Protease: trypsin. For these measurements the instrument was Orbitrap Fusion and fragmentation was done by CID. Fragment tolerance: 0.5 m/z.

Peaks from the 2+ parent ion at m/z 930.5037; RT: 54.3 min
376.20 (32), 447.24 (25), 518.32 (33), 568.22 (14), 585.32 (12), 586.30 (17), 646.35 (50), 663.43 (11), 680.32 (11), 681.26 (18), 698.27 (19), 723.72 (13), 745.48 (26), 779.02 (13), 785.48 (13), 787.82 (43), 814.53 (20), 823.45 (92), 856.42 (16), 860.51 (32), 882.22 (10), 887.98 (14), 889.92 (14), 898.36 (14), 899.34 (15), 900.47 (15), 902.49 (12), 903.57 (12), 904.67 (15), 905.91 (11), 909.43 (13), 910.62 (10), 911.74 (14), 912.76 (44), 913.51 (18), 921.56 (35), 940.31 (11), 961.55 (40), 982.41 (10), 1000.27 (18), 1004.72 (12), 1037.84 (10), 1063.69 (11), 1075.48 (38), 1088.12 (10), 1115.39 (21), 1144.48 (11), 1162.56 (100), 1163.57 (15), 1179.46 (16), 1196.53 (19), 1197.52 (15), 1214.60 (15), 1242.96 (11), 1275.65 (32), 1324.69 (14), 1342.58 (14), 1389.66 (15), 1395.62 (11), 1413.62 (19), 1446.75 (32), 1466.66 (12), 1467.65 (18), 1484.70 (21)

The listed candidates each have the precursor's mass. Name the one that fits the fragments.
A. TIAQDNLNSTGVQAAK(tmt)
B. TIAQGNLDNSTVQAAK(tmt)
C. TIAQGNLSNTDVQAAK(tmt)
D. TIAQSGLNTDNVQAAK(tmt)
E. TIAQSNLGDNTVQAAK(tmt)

Choose C, TIAQGNLSNTDVQAAK(tmt).

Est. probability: 99%
Interpreted peaks: y1 = 376.20, y2 = 447.24, y3 = 518.32, b6-17 = 568.22, b6 = 585.32, y4 = 646.35, b7-18 = 680.32, b7-17 = 681.26, b7 = 698.27, y5 = 745.48, b8 = 785.48, y13(2+) = 787.82, y14(2+) = 823.45, y6 = 860.51, b9 = 899.34, parent-18(2+) = 921.56, y7 = 961.55, b10-18 = 982.41, y8 = 1075.48, b11 = 1115.39, y9 = 1162.56, y9 iso1 = 1163.57, b12-18 = 1196.53, b12 = 1214.60, y10 = 1275.65, b13 = 1342.58, y11 = 1389.66, b14-18 = 1395.62, b14 = 1413.62, y12 = 1446.75, b15-18 = 1466.66, b15-17 = 1467.65, b15 = 1484.70